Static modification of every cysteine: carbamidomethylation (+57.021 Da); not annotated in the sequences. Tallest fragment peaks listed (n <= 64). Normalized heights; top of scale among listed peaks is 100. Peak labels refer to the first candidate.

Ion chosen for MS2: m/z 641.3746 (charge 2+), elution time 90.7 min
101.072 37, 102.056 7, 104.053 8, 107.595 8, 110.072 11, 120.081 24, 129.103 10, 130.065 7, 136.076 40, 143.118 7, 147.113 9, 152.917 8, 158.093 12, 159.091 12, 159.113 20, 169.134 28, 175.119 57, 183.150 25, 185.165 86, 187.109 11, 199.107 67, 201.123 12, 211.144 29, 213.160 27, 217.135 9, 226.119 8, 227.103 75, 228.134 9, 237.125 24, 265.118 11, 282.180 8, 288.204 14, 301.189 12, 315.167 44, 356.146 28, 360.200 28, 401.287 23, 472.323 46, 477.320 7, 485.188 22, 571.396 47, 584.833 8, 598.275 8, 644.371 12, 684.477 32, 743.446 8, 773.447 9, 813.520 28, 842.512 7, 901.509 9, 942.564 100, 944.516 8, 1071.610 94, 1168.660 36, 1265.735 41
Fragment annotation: y1 +R = 175.119, y2 +L = 288.204, y3 +L = 401.287, y4 +A = 472.323, y5 +V = 571.396, y6 +L = 684.477, y7 +E = 813.520, y8 +E = 942.564, y9 +E = 1071.610, y10 +P = 1168.660, y10^2 = 584.833, b2 +IP = 211.144, b5 +EEE = 598.275, y1-17 = 158.093, a2 = 183.150, LV-28 internal = 185.165, PE-28 internal = 199.107, LV internal = 213.160, PE internal = 227.103, PEE internal = 356.146, PEEE internal = 485.188, imm(E) = 102.056
Top candidate: IPEEELVALLR
Reliability: 99%
Lower-ranked matches: n/a
Theoretical neutral mass: 1280.7340 Da | Precursor error: +0.5 ppm | Explained intensity: 63% | Measured neutral mass: 1280.735 Da

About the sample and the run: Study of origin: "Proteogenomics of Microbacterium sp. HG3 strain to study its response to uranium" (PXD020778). Sample species: Microbacterium sp. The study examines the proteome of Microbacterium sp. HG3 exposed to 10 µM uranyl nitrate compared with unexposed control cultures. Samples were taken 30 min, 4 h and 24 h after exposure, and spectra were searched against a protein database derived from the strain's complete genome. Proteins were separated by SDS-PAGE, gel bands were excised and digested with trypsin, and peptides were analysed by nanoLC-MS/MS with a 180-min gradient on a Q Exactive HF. Recorded for this sample: strain: HG3. Enzyme: trypsin. Instrument = Q Exactive HF.